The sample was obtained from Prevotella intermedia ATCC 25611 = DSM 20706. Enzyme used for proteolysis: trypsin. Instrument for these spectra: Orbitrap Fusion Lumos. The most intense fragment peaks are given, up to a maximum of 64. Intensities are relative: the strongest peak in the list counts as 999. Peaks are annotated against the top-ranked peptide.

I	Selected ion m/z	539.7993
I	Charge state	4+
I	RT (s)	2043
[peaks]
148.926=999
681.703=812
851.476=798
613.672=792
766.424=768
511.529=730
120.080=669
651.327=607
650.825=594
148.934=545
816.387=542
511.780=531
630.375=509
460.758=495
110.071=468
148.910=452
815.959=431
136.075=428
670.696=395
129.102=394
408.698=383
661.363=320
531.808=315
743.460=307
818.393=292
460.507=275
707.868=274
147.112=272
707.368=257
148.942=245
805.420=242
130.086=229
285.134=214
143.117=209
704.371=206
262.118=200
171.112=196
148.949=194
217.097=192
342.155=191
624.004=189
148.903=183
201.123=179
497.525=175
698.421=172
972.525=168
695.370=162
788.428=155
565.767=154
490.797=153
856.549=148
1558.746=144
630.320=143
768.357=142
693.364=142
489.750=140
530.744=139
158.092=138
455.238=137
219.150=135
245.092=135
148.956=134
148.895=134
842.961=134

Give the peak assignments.
681.70  y18^3+
851.48  y15^2+
613.67  y16^3+
766.42  y13^2+
511.53  y18^4+
120.08  Imm-F
651.33  b12^2+ 13C
650.83  b12^2+
511.78  y18^4+ 13C
630.38  y5
460.76  y16^4+ 13C
110.07  Imm-H
815.96  y14^2+
136.08  Imm-Y
670.70  b18^3+
129.10  y1-H2O
743.46  y6
460.51  y16^4+
707.87  b13^2+ 13C
147.11  y1
707.37  b13^2+
130.09  y1-NH3
285.13  FH internal
143.12  a2
171.11  b2
342.16  GFH internal
856.55  y7
455.24  b4
842.96  y15-NH3^2+

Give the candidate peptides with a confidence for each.
IGFHAVSDRPGYIIMRPVK
Confidence: 0.99